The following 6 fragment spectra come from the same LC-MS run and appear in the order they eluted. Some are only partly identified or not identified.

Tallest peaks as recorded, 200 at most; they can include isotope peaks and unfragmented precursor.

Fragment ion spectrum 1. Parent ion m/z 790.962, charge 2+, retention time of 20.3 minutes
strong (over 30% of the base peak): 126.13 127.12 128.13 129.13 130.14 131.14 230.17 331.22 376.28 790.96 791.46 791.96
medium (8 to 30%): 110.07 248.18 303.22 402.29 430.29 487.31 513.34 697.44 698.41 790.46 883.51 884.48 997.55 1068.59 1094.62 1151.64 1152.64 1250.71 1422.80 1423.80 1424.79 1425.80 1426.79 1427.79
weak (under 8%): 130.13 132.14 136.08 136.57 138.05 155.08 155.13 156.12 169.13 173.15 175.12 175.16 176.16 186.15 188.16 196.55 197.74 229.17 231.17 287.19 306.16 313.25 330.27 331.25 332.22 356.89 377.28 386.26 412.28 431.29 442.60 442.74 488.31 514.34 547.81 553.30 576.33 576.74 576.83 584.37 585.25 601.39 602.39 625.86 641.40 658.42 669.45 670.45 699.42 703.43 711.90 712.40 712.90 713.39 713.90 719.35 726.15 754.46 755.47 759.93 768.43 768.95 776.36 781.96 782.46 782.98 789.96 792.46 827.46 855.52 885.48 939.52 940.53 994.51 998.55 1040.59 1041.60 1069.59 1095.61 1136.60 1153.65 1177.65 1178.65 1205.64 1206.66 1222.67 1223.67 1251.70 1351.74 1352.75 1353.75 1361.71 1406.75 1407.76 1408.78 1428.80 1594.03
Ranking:
- (tmt)-TVGPLGEGGAHK(tmt) [99%]
Interpreted peaks: 790.96 -> p++, 131.14 -> reporter, 130.14 -> reporter, 127.12 -> reporter, 128.13 -> reporter, 791.46 -> p++ isotope, 126.13 -> reporter, 230.17 -> cleaved tag, 129.13 -> reporter, 331.22 -> b(1)+, 376.28 -> y(1)+, 791.96 -> p++ 2nd isotope, 513.34 -> y(2)+, 1151.64 -> y(10)+, 430.29 -> b(2)+, 884.48 -> y(7)+, 698.41 -> y(5)+, 487.31 -> b(3)+, 1094.62 -> y(9)+, 1152.64 -> y(10)+ isotope, 883.51 -> b(7)+, 997.55 -> b(9)+, 402.29 -> a(2)+, 110.07 -> H immonium, 303.22 -> a(1)+, 1068.59 -> b(10)+, 1250.71 -> y(11)+, 697.44 -> b(5)+, 885.48 -> y(7)+ isotope, 1095.61 -> y(9)+ isotope, 669.45 -> a(5)+, 781.96 -> p-H2O++, 699.42 -> y(5)+ isotope, 1205.64 -> b(11)+, 641.40 -> y(4)+, 231.17 -> cleaved tag isotope, 754.46 -> b(6)+, 488.31 -> b(3)+ isotope, 782.46 -> p-H2O++ isotope, 940.53 -> b(8)+, 827.46 -> y(6)+, 1069.59 -> b(10)+ isotope, 1040.59 -> a(10)+, 576.33 -> y(10)++, 332.22 -> b(1)+ isotope, 576.83 -> y(10)++ isotope, 431.29 -> b(2)+ isotope, 547.81 -> y(9)++, 377.28 -> y(1)+ isotope, 514.34 -> y(2)+ isotope, 855.52 -> a(7)+, 1041.60 -> a(10)+ isotope, 1177.65 -> a(11)+, 442.74 -> y(7)++, 130.13 -> reporter, 625.86 -> y(11)++, 792.46 -> p++ 3rd isotope, 412.28 -> b(2)-H2O+, 755.47 -> b(6)+ isotope, 670.45 -> a(5)+ isotope, 998.55 -> b(9)+ isotope, 1178.65 -> a(11)+ isotope, 132.14 -> reporter isotope, 155.08 -> internal-GP

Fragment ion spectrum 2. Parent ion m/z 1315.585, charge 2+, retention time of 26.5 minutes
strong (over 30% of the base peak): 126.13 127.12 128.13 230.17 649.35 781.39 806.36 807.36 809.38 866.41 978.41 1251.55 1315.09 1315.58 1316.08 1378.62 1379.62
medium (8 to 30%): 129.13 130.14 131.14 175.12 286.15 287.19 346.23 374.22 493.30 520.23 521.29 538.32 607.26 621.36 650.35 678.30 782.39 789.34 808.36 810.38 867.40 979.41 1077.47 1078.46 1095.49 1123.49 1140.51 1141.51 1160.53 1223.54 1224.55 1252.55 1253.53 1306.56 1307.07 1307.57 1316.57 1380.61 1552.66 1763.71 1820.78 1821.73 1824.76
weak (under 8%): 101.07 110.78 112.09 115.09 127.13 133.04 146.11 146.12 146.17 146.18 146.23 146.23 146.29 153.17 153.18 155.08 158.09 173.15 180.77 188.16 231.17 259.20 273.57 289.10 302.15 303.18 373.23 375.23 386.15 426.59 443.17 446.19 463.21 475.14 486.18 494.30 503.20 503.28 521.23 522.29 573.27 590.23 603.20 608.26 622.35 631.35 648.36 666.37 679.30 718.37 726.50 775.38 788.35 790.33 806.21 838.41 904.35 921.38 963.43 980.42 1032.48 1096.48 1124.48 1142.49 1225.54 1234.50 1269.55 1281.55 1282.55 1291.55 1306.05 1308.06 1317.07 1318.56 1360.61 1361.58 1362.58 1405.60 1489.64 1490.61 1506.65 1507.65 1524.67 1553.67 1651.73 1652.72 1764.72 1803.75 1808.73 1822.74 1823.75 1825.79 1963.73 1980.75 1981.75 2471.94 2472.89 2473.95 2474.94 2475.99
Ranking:
- (tmt)-GSFQC(cam)GPC(cam)QPGFVGDQASGC(cam)QR with an M+1 precursor [99%]
Interpreted peaks: 806.36 -> y(7)+, 127.12 -> reporter, 1315.58 -> p++ isotope, 1316.08 -> p++ 2nd isotope, 1315.09 -> p++, 1378.62 -> y(13)+, 126.13 -> reporter, 128.13 -> reporter, 1379.62 -> y(13)+ isotope, 649.35 -> b(4)+, 1251.55 -> b(9)+, 809.38 -> b(5)+, 230.17 -> cleaved tag, 781.39 -> a(5)+, 978.41 -> y(9)+, 866.41 -> b(6)+, 807.36 -> y(7)+ isotope, 130.14 -> reporter, 1316.57 -> p++ 3rd isotope, 374.22 -> b(2)+, 521.29 -> b(3)+, 1306.56 -> p-NH3++, 1252.55 -> b(9)+ isotope, 175.12 -> y(1)+, 1077.47 -> y(10)+, 1307.07 -> p-NH3++ isotope, 1123.49 -> b(8)+, 621.36 -> a(4)+, 493.30 -> a(3)+, 131.14 -> reporter, 789.34 -> y(7)-NH3+, 129.13 -> reporter, 1380.61 -> y(13)+ 2nd isotope, 607.26 -> y(5)+, 650.35 -> b(4)+ isotope, 979.41 -> y(9)+ isotope, 1095.49 -> a(8)+, 678.30 -> y(6)+, 782.39 -> a(5)+ isotope, 1820.78 -> y(17)+, 1307.57 -> p-NH3++ 2nd isotope, 287.19 -> b(1)+, 810.38 -> b(5)+ isotope, 346.23 -> a(2)+, 520.23 -> y(4)+, 808.36 -> y(7)+ 2nd isotope, 286.15 -> y(2)-NH3+, 303.18 -> y(2)+, 1361.58 -> y(13)-NH3+, 838.41 -> a(6)+, 921.38 -> y(8)+, 788.35 -> y(7)-H2O+, 1405.60 -> b(11)+, 1489.64 -> y(14)-NH3+, 386.15 -> internal-PC(cam)Q, 112.09 -> R-NH3 immonium, 573.27 -> internal-PGFVGD, 522.29 -> b(3)+ isotope, 494.30 -> a(3)+ isotope, 463.21 -> y(3)+, 158.09 -> y(1)-NH3+, 155.08 -> internal-GP, 1362.58 -> y(13)-NH3+ isotope, 259.20 -> a(1)+, 1360.61 -> y(13)-H2O+, 375.23 -> b(2)+ isotope, 590.23 -> y(5)-NH3+, 443.17 -> internal-QC(cam)GP, 904.35 -> y(8)-NH3+, 446.19 -> y(3)-NH3+, 980.42 -> y(9)+ 2nd isotope, 608.26 -> y(5)+ isotope, 133.04 -> C(cam) immonium, 1803.75 -> y(17)-NH3+, 289.10 -> internal-QC(cam), 302.15 -> internal-PGF, 1308.06 -> p-NH3++ 3rd isotope, 231.17 -> cleaved tag isotope, 127.13 -> reporter, 503.20 -> y(4)-NH3+, 475.14 -> internal-C(cam)GPC(cam), 503.28 -> b(3)-H2O+, 101.07 -> Q immonium

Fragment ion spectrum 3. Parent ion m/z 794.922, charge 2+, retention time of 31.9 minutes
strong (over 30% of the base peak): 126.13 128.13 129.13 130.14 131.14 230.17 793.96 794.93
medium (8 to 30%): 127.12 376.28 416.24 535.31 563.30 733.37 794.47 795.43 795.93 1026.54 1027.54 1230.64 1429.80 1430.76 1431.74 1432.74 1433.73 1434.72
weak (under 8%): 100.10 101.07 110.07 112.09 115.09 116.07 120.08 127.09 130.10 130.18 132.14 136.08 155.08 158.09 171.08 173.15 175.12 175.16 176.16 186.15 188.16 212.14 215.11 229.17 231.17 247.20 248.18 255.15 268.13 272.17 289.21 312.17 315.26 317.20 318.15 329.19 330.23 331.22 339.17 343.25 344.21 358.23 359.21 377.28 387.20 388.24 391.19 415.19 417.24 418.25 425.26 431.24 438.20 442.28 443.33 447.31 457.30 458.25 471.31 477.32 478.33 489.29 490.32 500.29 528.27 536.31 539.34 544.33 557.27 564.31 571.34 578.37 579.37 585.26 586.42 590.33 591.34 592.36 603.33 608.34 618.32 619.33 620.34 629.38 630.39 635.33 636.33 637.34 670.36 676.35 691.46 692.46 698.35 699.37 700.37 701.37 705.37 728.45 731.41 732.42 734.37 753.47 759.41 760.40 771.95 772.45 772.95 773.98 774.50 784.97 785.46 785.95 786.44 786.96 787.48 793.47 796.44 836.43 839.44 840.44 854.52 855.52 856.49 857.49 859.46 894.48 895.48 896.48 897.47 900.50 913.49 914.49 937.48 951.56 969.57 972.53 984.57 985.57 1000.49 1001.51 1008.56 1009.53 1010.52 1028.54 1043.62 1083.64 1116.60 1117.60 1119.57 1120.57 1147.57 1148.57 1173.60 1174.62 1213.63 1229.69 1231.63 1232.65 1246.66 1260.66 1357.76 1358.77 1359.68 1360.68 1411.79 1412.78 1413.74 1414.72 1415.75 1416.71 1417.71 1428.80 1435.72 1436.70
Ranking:
- (tmt)-EGFP(ox)GPP(ox)GFIGPR [75%]
- none of these [25%]
Interpreted peaks: 130.14 -> reporter, 230.17 -> cleaved tag, 131.14 -> reporter, 126.13 -> reporter, 129.13 -> reporter, 128.13 -> reporter, 127.12 -> reporter, 1026.54 -> y(10)+, 535.31 -> a(3)+, 563.30 -> b(3)+, 416.24 -> b(2)+, 1230.64 -> y(12)+, 1027.54 -> y(10)+ isotope, 733.37 -> b(5)+, 359.21 -> b(1)+, 1231.63 -> y(12)+ isotope, 175.12 -> y(1)+, 331.22 -> a(1)+, 312.17 -> y(3)-NH3+, 231.17 -> cleaved tag isotope, 1147.57 -> b(9)+, 564.31 -> b(3)+ isotope, 255.15 -> y(2)-NH3+, 536.31 -> a(3)+ isotope, 120.08 -> F immonium, 913.49 -> y(9)+, 759.41 -> y(7)+, 1000.49 -> b(8)+, 585.26 -> internal-P(ox)GPP(ox)GF, 839.44 -> y(8)-NH3+, 1414.72 -> b(12)+, 734.37 -> b(5)+ isotope, 1119.57 -> a(9)+, 329.19 -> y(3)+, 1232.65 -> a(10)+, 132.14 -> reporter isotope, 1148.57 -> b(9)+ isotope, 438.20 -> internal-P(ox)GPP(ox)G, 158.09 -> y(1)-NH3+, 1028.54 -> y(10)+ 2nd isotope, 1120.57 -> a(9)+ isotope, 112.09 -> R-NH3 immonium, 388.24 -> a(2)+, 1260.66 -> b(10)+, 1173.60 -> y(11)+, 417.24 -> b(2)+ isotope, 268.13 -> internal-P(ox)GP, 272.17 -> y(2)+, 840.44 -> y(8)-NH3+ isotope, 442.28 -> y(4)+, 914.49 -> y(9)+ isotope, 676.35 -> b(4)+, 425.26 -> y(4)-NH3+, 705.37 -> a(5)+, 318.15 -> internal-GFP(ox)

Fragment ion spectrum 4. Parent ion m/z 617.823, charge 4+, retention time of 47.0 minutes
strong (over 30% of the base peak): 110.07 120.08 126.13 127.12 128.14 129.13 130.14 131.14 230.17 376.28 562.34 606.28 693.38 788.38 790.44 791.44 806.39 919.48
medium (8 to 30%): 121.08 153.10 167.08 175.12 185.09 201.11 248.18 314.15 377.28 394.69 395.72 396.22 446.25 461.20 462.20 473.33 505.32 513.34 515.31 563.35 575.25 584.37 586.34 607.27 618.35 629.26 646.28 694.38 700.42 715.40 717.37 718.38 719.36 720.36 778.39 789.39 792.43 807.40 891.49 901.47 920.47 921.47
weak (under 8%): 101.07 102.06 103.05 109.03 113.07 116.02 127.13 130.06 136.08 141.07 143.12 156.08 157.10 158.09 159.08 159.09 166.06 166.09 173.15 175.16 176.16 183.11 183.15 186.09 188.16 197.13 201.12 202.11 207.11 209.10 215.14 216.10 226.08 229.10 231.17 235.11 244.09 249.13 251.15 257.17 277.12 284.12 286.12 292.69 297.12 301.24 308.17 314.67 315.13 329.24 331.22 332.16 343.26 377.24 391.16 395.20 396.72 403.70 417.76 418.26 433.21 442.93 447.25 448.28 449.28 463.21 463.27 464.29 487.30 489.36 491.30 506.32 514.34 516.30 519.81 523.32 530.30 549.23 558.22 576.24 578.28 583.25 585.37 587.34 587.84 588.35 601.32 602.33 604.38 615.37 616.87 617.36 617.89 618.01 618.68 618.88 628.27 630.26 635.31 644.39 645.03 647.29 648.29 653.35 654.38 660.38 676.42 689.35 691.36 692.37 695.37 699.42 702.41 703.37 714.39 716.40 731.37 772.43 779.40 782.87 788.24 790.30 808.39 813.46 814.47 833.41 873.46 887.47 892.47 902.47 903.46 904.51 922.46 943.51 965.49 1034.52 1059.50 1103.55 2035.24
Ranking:
- (tmt)-TDC(cam)LSLPSFENAIPMGEK(tmt) with an M+1 precursor [98%]
Interpreted peaks: 790.44 -> y(5)+, 120.08 -> F immonium, 376.28 -> y(1)+, 126.13 -> reporter, 562.34 -> y(3)+, 788.38 -> b(5)-H2O+, 131.14 -> reporter, 230.17 -> cleaved tag, 806.39 -> b(5)+, 128.14 -> reporter, 127.12 -> reporter, 791.44 -> y(5)+ isotope, 130.14 -> reporter, 919.48 -> b(6)+, 129.13 -> reporter, 606.28 -> b(3)+, 693.38 -> y(4)+, 719.36 -> b(4)+, 446.25 -> b(2)+, 807.40 -> b(5)+ isotope, 201.11 -> internal-PM-CO, 646.28 -> internal-PSFENA, 789.39 -> b(5)-H2O+ isotope, 395.72 -> y(5)++, 563.35 -> y(3)+ isotope, 901.47 -> b(6)-H2O+, 694.38 -> y(4)+ isotope, 461.20 -> internal-PSFE, 505.32 -> y(2)+, 314.15 -> internal-PSF-H2O, 891.49 -> a(6)+, 167.08 -> internal-PS-H2O, 575.25 -> internal-PSFEN, 185.09 -> internal-PS, 462.20 -> internal-FENA, 717.37 -> y(11)-H2O++, 396.22 -> y(5)++ isotope, 377.28 -> y(1)+ isotope, 121.08 -> F immonium isotope, 720.36 -> b(4)+ isotope, 691.36 -> a(4)+, 102.06 -> E immonium, 229.10 -> internal-PM, 332.16 -> internal-PSF, 277.12 -> internal-FE, 647.29 -> internal-PSFENA isotope, 201.12 -> internal-LS, 183.11 -> internal-LS-H2O, 578.28 -> a(3)+, 902.47 -> b(6)-H2O+ isotope, 447.25 -> b(2)+ isotope, 235.11 -> internal-SF, 207.11 -> internal-SF-CO, 808.39 -> b(5)+ 2nd isotope, 186.09 -> internal-NA, 331.22 -> b(1)+, 286.12 -> internal-PMG, 244.09 -> internal-EN, 158.09 -> internal-NA-CO, 157.10 -> internal-PS-CO, 231.17 -> cleaved tag isotope, 249.13 -> internal-FE-CO, 576.24 -> internal-PSFEN isotope, 506.32 -> y(2)+ isotope, 772.43 -> y(5)-H2O+, 226.08 -> internal-EN-H2O, 391.16 -> internal-FEN, 396.72 -> y(5)++ 2nd isotope, 692.37 -> a(4)+ isotope, 648.29 -> internal-PSFENA 2nd isotope, 216.10 -> internal-EN-CO, 463.21 -> internal-FENA isotope, 487.30 -> y(2)-H2O+, 202.11 -> internal-PM-CO isotope, 127.13 -> reporter

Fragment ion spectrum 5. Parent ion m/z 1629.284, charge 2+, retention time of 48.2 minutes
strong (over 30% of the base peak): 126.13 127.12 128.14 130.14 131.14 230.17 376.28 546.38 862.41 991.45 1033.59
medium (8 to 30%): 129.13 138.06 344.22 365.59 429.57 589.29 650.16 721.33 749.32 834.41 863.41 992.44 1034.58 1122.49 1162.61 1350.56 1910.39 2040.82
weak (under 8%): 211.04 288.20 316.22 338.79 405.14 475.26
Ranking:
- (tmt)-NMNC(cam)IEMGGNPLENSGFEPGAFDGLK(tmt) with an M+1 precursor [90%]
Interpreted peaks: 1033.59 -> y(8)+, 546.38 -> y(3)+, 127.12 -> reporter, 128.14 -> reporter, 126.13 -> reporter, 376.28 -> y(1)+, 991.45 -> b(6)+, 131.14 -> reporter, 230.17 -> cleaved tag, 862.41 -> b(5)+, 130.14 -> reporter, 749.32 -> b(4)+, 1350.56 -> b(10)+, 1122.49 -> b(7)+, 344.22 -> b(1)+, 129.13 -> reporter, 834.41 -> a(5)+, 589.29 -> b(3)+, 1034.58 -> y(8)+ isotope, 721.33 -> a(4)+, 1162.61 -> y(9)+, 863.41 -> b(5)+ isotope, 316.22 -> a(1)+, 475.26 -> b(2)+

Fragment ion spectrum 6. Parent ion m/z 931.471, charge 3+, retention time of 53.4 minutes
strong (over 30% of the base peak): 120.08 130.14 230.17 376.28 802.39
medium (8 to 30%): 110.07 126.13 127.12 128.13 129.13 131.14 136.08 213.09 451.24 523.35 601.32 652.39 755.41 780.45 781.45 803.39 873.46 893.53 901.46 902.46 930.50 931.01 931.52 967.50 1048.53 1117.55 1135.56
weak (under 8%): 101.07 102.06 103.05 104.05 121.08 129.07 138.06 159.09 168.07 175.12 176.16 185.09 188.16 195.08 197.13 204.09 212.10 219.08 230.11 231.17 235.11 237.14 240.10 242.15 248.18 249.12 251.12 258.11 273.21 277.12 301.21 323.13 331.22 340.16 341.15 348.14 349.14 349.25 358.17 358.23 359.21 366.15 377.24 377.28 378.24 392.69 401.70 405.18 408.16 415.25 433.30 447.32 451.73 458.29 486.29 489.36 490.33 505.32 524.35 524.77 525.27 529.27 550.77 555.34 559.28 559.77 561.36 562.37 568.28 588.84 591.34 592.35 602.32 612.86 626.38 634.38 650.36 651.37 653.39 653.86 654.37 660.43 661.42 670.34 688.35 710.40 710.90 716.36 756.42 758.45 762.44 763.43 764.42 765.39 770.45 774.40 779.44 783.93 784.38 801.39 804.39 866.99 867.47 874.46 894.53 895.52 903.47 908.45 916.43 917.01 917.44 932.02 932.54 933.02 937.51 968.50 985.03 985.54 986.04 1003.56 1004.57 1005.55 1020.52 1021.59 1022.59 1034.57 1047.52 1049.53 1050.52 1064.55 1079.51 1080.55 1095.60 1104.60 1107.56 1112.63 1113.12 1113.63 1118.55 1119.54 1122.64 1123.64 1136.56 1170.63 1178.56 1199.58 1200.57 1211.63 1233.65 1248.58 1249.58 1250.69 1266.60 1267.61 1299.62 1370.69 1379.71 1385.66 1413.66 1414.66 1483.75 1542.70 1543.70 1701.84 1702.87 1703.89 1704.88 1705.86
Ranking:
- (tmt)-AGGAN(deam)SNVFSMFEQTQIQEFK(tmt) [99%]
Interpreted peaks: 130.14 -> reporter, 802.39 -> b(7)+, 230.17 -> cleaved tag, 120.08 -> F immonium, 376.28 -> y(1)+, 901.46 -> b(8)+, 780.45 -> y(4)+, 523.35 -> y(2)+, 126.13 -> reporter, 127.12 -> reporter, 128.13 -> reporter, 131.14 -> reporter, 601.32 -> b(5)+, 652.39 -> y(3)+, 893.53 -> y(5)+, 129.13 -> reporter, 1048.53 -> b(9)+, 803.39 -> b(7)+ isotope, 1117.55 -> b(10)-H2O+, 902.46 -> b(8)+ isotope, 1135.56 -> b(10)+, 781.45 -> y(4)+ isotope, 873.46 -> a(8)+, 763.43 -> y(4)-NH3+, 1122.64 -> y(7)+, 1049.53 -> b(9)+ isotope, 230.11 -> internal-QT, 277.12 -> internal-FE, 1021.59 -> y(6)+, 104.05 -> M immonium, 1266.60 -> b(11)+, 101.07 -> Q immonium, 653.39 -> y(3)+ isotope, 1136.56 -> b(10)+ isotope, 1118.55 -> b(10)-H2O+ isotope, 688.35 -> b(6)+, 524.35 -> y(2)+ isotope, 486.29 -> b(4)+, 894.53 -> y(5)+ isotope, 1004.57 -> y(6)-NH3+, 1248.58 -> b(11)-H2O+, 774.40 -> a(7)+, 1267.61 -> b(11)+ isotope, 240.10 -> internal-EQ-H2O, 602.32 -> b(5)+ isotope, 212.10 -> internal-QT-H2O, 249.12 -> internal-FE-CO, 102.06 -> E immonium, 1413.66 -> b(12)+, 231.17 -> cleaved tag isotope, 377.28 -> y(1)+ isotope, 415.25 -> b(3)+, 258.11 -> internal-EQ, 1022.59 -> y(6)+ isotope, 634.38 -> y(3)-H2O+, 1250.69 -> y(8)+, 1123.64 -> y(7)+ isotope, 1542.70 -> b(13)+, 1543.70 -> b(13)+ isotope, 670.34 -> b(6)-H2O+, 340.16 -> internal-QTQ-H2O, 804.39 -> b(7)+ 2nd isotope, 129.07 -> internal-GA, 405.18 -> internal-FEQ, 784.38 -> b(7)-H2O+, 874.46 -> a(8)+ isotope, 1249.58 -> b(11)-H2O+ isotope, 301.21 -> b(1)+, 121.08 -> F immonium isotope, 242.15 -> internal-QI, 458.29 -> a(4)+, 235.11 -> internal-FS, 1107.56 -> a(10)+, 219.08 -> internal-SM, 903.47 -> b(8)+ 2nd isotope, 358.23 -> b(2)+, 348.14 -> internal-FSM-H2O, 366.15 -> internal-FSM, 358.17 -> internal-QTQ, 1414.66 -> b(12)+ isotope, 273.21 -> a(1)+, 408.16 -> internal-MFE

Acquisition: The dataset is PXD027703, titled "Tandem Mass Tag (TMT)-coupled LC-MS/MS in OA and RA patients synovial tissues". Source organism: Homo sapiens. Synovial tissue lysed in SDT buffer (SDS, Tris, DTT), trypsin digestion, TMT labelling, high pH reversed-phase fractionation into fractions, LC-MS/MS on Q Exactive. Sample conditions: run type: fraction series; material: synovial tissue; mixed groups: rheumatoid arthritis pools and osteoarthritis pools; extract: high pH reversed-phase peptide fraction. The protease used was trypsin. Acquisition details: instrument Q Exactive, fragmentation HCD.